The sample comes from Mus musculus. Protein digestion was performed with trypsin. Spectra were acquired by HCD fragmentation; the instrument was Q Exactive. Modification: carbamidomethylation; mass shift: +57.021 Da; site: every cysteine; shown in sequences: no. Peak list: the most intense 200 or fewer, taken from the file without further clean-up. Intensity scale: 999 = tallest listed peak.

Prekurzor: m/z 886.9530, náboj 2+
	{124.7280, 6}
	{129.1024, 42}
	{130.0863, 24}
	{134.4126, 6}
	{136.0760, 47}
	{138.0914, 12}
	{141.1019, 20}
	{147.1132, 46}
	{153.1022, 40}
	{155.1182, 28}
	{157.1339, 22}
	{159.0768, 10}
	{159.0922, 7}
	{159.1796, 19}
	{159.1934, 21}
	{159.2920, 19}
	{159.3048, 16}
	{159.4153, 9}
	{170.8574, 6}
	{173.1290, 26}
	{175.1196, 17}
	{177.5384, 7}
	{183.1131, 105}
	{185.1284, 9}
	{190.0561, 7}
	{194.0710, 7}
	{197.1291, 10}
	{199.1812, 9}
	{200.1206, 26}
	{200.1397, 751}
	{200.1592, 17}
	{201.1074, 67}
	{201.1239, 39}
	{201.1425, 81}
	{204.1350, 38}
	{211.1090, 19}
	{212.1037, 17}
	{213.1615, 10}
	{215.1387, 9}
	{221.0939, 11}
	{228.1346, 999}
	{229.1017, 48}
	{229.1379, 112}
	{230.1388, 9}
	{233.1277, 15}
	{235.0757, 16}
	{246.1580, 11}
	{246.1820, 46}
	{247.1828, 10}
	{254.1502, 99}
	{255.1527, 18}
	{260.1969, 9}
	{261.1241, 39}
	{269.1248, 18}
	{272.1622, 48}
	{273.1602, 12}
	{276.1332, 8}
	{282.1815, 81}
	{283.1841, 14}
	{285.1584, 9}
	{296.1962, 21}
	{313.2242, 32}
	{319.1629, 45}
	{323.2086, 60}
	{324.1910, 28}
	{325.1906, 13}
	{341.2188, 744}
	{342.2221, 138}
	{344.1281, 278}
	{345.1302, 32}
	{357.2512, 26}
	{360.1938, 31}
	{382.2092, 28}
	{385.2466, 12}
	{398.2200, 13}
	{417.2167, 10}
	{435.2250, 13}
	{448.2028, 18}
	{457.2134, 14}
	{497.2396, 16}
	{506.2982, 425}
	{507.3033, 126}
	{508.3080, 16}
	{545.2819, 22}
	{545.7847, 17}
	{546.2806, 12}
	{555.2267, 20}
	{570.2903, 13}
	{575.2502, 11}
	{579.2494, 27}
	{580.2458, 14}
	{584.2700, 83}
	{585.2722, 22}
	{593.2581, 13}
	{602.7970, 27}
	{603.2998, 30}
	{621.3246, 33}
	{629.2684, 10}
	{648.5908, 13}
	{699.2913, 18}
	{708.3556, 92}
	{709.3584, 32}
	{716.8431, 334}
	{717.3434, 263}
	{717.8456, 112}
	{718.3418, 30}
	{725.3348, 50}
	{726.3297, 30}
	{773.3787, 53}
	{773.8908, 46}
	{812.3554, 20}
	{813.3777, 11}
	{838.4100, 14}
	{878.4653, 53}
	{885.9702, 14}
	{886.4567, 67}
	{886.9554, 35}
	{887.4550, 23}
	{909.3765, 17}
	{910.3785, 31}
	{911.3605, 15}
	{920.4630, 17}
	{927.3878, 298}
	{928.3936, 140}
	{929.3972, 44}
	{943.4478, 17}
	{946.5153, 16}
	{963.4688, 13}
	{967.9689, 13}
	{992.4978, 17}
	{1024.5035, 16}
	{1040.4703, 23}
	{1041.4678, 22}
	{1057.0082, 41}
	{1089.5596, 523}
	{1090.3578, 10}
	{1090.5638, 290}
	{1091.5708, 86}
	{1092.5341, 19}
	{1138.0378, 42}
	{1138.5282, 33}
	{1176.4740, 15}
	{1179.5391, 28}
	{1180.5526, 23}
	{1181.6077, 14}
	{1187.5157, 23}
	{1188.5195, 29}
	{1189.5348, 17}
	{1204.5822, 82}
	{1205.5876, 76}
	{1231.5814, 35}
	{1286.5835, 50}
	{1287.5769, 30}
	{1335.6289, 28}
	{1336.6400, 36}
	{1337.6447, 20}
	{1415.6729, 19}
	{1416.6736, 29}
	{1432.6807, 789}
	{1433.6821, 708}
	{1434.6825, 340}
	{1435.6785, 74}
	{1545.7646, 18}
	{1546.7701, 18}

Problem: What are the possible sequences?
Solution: NLIPMDPNGLSDPYVK 0.99

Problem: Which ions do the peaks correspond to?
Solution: 147.11 is y1 | 246.18 is y2 | 506.30 is y4 | 621.32 is y5 | 708.36 is y6 | 878.47 is y8 | 992.50 is y9 | 1089.56 is y10 | 545.28 is y10(2+) | 1204.58 is y11 | 602.80 is y11(2+) | 1335.63 is y12 | 1432.68 is y13 | 716.84 is y13(2+) | 1545.76 is y14 | 773.38 is y14(2+) | 228.13 is b2 | 341.22 is b3 | 129.10 is y1-H2O | 130.09 is y1-NH3 | 211.11 is b2-NH3 | 323.21 is b3-H2O | 324.19 is b3-NH3 | 200.14 is a2 | 313.22 is a3 | 886.96 is p(2+) | 173.13 is internal LS-CO | 183.11 is internal LS-H2O | 201.11 is internal PM-CO | 201.12 is internal LS | 212.10 is internal PN | 229.10 is internal PM | 233.13 is internal PY-CO | 261.12 is internal PY | 269.12 is internal PNG | 285.16 is internal NGL | 344.13 is internal PMD | 360.19 is internal PYV | 382.21 is internal PNGL | 457.21 is internal IPMD | 555.23 is internal PMDPN | 584.27 is internal PNGLSD | 136.08 is imm(Y) | 229.14 is b2+i | 230.14 is b2+2i | 247.18 is y2+i | 342.22 is b3+i | 345.13 is internal PMD+i | 507.30 is y4+i | 508.31 is y4+2i | 545.78 is y10(2+)+i | 585.27 is internal PNGLSD+i | 603.30 is y11(2+)+i | 709.36 is y6+i | 717.34 is y13(2+)+i | 717.85 is y13(2+)+2i | 718.34 is y13(2+)+3i | 887.46 is p(2+)+i | 1090.56 is y10+i | 1091.57 is y10+2i | 1205.59 is y11+i | 1336.64 is y12+i | 1337.64 is y12+2i | 1433.68 is y13+i | 1434.68 is y13+2i | 1435.68 is y13+3i | 1546.77 is y14+i

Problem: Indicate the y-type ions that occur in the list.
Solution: y1, y2, y4, y5, y6, y8, y9, y10, y11, y12, y13 and y14.